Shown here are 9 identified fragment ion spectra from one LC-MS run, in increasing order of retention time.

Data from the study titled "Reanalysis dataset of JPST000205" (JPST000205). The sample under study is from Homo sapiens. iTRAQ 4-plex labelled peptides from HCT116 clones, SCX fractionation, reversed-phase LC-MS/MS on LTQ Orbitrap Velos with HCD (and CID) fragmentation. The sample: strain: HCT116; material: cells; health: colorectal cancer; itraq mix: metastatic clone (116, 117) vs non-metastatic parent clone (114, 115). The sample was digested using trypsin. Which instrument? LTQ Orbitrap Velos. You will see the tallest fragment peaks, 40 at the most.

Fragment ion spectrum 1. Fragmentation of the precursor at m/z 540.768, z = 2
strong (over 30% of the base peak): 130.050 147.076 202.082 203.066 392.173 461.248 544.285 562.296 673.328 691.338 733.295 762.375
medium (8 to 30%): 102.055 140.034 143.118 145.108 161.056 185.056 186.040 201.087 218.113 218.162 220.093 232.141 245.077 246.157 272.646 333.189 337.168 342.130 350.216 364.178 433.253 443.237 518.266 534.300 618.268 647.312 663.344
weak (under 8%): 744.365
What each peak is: 102.055 -> E immonium; 145.108 -> cleaved tag; 201.087 -> int. EA; 202.082 -> y2-18; 203.066 -> y2-17; 218.162 -> a1; 220.093 -> y2; 246.157 -> b1; 333.189 -> b2; 433.253 -> a3; 443.237 -> b3-18; 461.248 -> b3; 534.300 -> a4; 544.285 -> b4-18; 562.296 -> b4; 663.344 -> a5; 673.328 -> b5-18; 691.338 -> b5; 744.365 -> b6-18; 762.375 -> b6
Likeliest peptide: (itraq4)-TSQTEAVNS
Conf.: 0.99
PTMs: an iTRAQ 4-plex tag on the N-terminus
Matched intensity: 59%

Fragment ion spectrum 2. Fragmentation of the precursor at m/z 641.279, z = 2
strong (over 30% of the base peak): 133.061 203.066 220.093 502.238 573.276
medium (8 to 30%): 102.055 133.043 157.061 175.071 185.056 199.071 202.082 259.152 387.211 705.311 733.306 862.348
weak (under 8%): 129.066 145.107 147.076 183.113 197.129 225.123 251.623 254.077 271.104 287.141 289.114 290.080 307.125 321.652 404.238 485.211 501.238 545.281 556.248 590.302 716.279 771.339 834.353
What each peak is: 259.152 -> b1; 387.211 -> b2; 485.211 -> b3-17; 502.238 -> b3
Likeliest peptide: (itraq4)-NQDDDM(ox)DIR
Conf.: 0.85
Other candidates: other, 0.15
PTMs: an iTRAQ 4-plex tag on the N-terminus and oxidation on M6
Matched intensity: 24%

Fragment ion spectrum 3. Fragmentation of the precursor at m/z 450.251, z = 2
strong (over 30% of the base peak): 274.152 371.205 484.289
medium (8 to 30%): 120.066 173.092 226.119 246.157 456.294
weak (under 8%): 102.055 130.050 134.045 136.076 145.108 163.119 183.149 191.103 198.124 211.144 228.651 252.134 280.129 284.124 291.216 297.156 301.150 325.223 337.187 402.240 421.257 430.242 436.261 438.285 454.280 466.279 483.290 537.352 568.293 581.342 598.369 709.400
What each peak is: 102.055 -> y1-18; 120.066 -> y1; 145.108 -> cleaved tag; 173.092 -> y2-18; 183.149 -> int. PL-28; 191.103 -> y2; 198.124 -> int. PQ-28; 211.144 -> int. PL; 226.119 -> int. PQ; 246.157 -> a1; 274.152 -> b1; 297.156 -> int. PQA; 301.150 -> y3-18; 371.205 -> b2; 456.294 -> a3; 466.279 -> b3-18; 484.289 -> b3; 581.342 -> b4; 709.400 -> b5
Likeliest peptide: (itraq4)-EPLPQAT
Conf.: 0.99
PTMs: an iTRAQ 4-plex tag on the N-terminus
Matched intensity: 85%

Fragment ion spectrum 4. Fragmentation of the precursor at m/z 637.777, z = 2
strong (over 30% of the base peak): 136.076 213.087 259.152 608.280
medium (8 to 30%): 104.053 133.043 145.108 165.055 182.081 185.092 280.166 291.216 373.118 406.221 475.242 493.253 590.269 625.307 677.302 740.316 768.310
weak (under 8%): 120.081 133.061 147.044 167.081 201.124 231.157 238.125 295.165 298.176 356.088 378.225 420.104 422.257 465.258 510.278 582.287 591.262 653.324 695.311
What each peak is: 120.081 -> F immonium; 133.043 -> C(cam) immonium; 136.076 -> Y immonium; 145.108 -> cleaved tag; 182.081 -> y1; 185.092 -> int. PD-28; 213.087 -> int. PD; 231.157 -> a1; 259.152 -> b1; 295.165 -> y2; 373.118 -> int. DC(cam)P; 378.225 -> a2; 406.221 -> b2; 465.258 -> a3; 475.242 -> b3-18; 493.253 -> b3; 590.269 -> b4-18; 608.280 -> b4; 740.316 -> a5; 768.310 -> b5
Likeliest peptide: (itraq4)-NFSDC(cam)PDIY
Conf.: 0.99
PTMs: an iTRAQ 4-plex tag on the N-terminus and carbamidomethylation on C5
Matched intensity: 73%

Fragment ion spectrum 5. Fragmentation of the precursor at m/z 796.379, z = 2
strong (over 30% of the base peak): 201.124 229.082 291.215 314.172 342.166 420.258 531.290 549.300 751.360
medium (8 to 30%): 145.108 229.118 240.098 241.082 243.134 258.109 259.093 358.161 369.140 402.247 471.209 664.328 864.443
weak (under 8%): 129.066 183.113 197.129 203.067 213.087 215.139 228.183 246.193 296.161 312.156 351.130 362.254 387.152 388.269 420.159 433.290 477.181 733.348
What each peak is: 145.108 -> cleaved tag; 183.113 -> int. LS-18; 201.124 -> int. LS; 203.067 -> int. SD; 215.139 -> int. LE-28; 229.082 -> b2; 229.118 -> int. DL; 240.098 -> int. EQ-18; 241.082 -> int. EE-18; 243.134 -> int. LE; 258.109 -> int. EQ; 259.093 -> int. EE; 291.215 -> y1; 314.172 -> a3; 342.166 -> b3; 358.161 -> int. DLE; 369.140 -> int. EEQ-18; 387.152 -> int. EEQ; 402.247 -> y2-18; 420.258 -> y2; 471.209 -> b4; 531.290 -> y3-18; 549.300 -> y3; 664.328 -> y4; 733.348 -> y5-18; 751.360 -> y5; 864.443 -> y6
Likeliest peptide: (ac)-ADLEEQLSDEEK(itraq4)
Conf.: 0.99
PTMs: acetylation on the N-terminus and an iTRAQ 4-plex tag on K12
Matched intensity: 90%

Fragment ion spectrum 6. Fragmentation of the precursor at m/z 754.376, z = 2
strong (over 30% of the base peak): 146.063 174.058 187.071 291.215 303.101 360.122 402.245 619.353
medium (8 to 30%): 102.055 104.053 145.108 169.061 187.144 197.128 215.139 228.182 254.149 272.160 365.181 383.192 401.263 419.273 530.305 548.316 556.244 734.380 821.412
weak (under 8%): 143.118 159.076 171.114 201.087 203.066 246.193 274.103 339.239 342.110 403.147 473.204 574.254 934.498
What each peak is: 102.055 -> E immonium; 104.053 -> M immonium; 143.118 -> int. GL-28; 145.108 -> cleaved tag; 146.063 -> a1; 159.076 -> int. EG-28; 169.061 -> int. EG-18; 171.114 -> int. GL; 174.058 -> b1; 187.071 -> int. EG; 187.144 -> int. LT-28; 197.128 -> int. LT-18; 201.087 -> int. AE; 203.066 -> int. SD; 215.139 -> int. LT; 254.149 -> int. GLT-18; 272.160 -> int. GLT; 274.103 -> int. SDA; 291.215 -> y1; 303.101 -> b2; 342.110 -> b3-18; 360.122 -> b3; 401.263 -> y2-18; 402.245 -> y2-17; 403.147 -> int. SDAE; 419.273 -> y2; 473.204 -> b4; 530.305 -> y3-18; 548.316 -> y3; 556.244 -> b5-18; 574.254 -> b5; 619.353 -> y4; 734.380 -> y5; 821.412 -> y6; 934.498 -> y7
Likeliest peptide: (ac)-MEGLTLSDAEQK(itraq4)
Conf.: 0.99
PTMs: acetylation on the N-terminus and an iTRAQ 4-plex tag on K12
Matched intensity: 92%

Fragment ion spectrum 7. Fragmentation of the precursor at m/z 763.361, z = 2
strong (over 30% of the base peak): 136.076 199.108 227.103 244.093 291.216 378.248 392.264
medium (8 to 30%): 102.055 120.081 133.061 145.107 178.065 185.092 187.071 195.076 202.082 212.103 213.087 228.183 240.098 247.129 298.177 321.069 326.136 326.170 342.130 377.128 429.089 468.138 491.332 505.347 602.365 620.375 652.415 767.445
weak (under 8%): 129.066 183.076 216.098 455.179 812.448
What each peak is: 102.055 -> E immonium; 120.081 -> F immonium; 291.216 -> y1; 326.136 -> b3; 326.170 -> int. PEV; 342.130 -> int. DPE; 392.264 -> y2; 455.179 -> b4; 468.138 -> int. C(cam)C(cam)F; 505.347 -> y3; 652.415 -> y4; 812.448 -> y5
Likeliest peptide: (ac)-ADPEVC(cam)C(cam)FITK(itraq4)
Conf.: 0.99
PTMs: acetylation on the N-terminus, carbamidomethylation on C6, carbamidomethylation on C7 and an iTRAQ 4-plex tag on K11
Matched intensity: 36%

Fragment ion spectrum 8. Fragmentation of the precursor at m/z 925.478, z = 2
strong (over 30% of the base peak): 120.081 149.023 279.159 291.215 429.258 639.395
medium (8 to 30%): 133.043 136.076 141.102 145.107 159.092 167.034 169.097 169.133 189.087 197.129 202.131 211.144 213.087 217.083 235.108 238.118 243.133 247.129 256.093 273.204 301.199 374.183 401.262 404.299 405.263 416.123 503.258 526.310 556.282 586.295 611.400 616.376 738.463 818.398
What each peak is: 120.081 -> F immonium; 133.043 -> C(cam) immonium; 189.087 -> int. SE-28; 202.131 -> b1; 211.144 -> int. PL; 217.083 -> int. SE; 235.108 -> int. FS; 243.133 -> y2-18; 273.204 -> a2; 301.199 -> b2; 401.262 -> a3; 429.258 -> b3; 526.310 -> b4; 611.400 -> a5; 639.395 -> b5; 738.463 -> b6
Likeliest peptide: (itraq4)-GVQPLVIC(cam)DGTAFSEL
Conf.: 0.90
PTMs: an iTRAQ 4-plex tag on the N-terminus and carbamidomethylation on C8
Matched intensity: 50%

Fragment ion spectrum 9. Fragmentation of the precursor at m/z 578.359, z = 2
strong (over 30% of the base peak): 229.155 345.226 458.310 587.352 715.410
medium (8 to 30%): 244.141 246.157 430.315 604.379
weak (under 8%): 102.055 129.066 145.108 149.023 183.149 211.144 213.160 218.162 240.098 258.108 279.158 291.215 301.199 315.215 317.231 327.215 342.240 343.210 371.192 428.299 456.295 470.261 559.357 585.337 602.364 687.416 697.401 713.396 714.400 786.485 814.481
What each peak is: 102.055 -> E immonium; 145.108 -> cleaved tag; 211.144 -> y2-18; 213.160 -> int. VL; 218.162 -> a1; 229.155 -> y2; 240.098 -> int. EQ-18; 246.157 -> b1; 258.108 -> int. EQ; 317.231 -> a2; 327.215 -> b2-18; 342.240 -> y3; 345.226 -> b2; 371.192 -> int. LEQ; 430.315 -> a3; 458.310 -> b3; 470.261 -> int. VLEQ; 559.357 -> a4; 587.352 -> b4; 687.416 -> a5; 697.401 -> b5-18; 715.410 -> b5; 786.485 -> a6; 814.481 -> b6
Likeliest peptide: (itraq4)-TVLEQVLPI
Conf.: 0.99
PTMs: an iTRAQ 4-plex tag on the N-terminus
Matched intensity: 79%